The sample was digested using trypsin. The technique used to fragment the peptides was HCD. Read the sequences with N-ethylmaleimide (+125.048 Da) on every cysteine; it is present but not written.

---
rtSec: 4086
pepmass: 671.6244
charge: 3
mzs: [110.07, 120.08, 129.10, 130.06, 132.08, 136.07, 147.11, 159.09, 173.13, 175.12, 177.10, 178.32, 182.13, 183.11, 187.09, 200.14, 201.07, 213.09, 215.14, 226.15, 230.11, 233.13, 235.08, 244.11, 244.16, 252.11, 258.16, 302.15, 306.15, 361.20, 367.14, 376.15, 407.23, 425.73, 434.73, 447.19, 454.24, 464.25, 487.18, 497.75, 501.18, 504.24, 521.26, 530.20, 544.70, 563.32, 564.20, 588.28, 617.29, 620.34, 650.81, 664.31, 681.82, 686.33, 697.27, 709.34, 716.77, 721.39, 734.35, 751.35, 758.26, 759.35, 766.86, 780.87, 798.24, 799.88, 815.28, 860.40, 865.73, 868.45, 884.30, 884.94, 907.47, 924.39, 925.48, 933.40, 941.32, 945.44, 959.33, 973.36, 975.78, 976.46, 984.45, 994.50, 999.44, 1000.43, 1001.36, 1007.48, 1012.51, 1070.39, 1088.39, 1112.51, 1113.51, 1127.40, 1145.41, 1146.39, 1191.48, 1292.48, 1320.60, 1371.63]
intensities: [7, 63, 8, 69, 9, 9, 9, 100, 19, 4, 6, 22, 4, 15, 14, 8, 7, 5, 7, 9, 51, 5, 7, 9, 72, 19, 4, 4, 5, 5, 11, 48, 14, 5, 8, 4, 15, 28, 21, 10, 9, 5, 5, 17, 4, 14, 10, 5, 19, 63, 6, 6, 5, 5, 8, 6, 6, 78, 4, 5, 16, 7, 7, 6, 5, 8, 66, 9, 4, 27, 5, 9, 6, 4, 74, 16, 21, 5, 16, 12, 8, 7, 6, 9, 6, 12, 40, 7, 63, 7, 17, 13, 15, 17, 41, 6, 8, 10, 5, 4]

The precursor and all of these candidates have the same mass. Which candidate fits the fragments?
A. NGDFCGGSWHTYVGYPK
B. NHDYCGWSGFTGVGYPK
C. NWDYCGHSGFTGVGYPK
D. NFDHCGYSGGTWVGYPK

Answer B: NHDYCGWSGFTGVGYPK. Matched b and y ions: 5 for A, 23 for B, 19 for C and 8 for D.

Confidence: 99%
Fragment ions:
| m/z | ion |
|---|---|
| 159.09 | Imm-W |
| 721.39 | y7 |
| 925.48 | y9 |
| 244.16 | y2 |
| 815.28 | b6 |
| 1012.51 | y10 |
| 620.34 | y6 |
| 120.08 | Imm-F |
| 1145.41 | b9 |
| 1001.36 | b7 |
| 464.25 | y4 |
| 868.45 | y8 |
| 252.11 | b2 |
| 1127.40 | b9-H2O |
| 530.20 | b4 |
| 1088.39 | b8 |
| 758.26 | b5 |
| 454.24 | y9-H2O^2 |
| 407.23 | y3 |
| 563.32 | y5 |
| 973.36 | a7 |
| 367.14 | b3 |
| 497.75 | y10-H2O^2 |
| 1292.48 | b10 |
| 564.20 | b9-H2O^2 |
| 147.11 | y1 |
| 226.15 | y2-H2O |
| 501.18 | b7^2 |
| 136.07 | Imm-Y |
| 994.50 | y10-H2O |
| 244.11 | internal-GW |
| 129.10 | y1-H2O |
| 434.73 | y8^2 |
| 110.07 | Imm-H |
| 235.08 | b2-NH3 |
| 716.77 | b12-H2O^2 |
| 907.47 | y9-H2O |
| 798.24 | b6-NH3 |
| 361.20 | y7^2 |
| 306.15 | internal-GFT |
| 425.73 | y8-H2O^2 |
| 544.70 | b8^2 |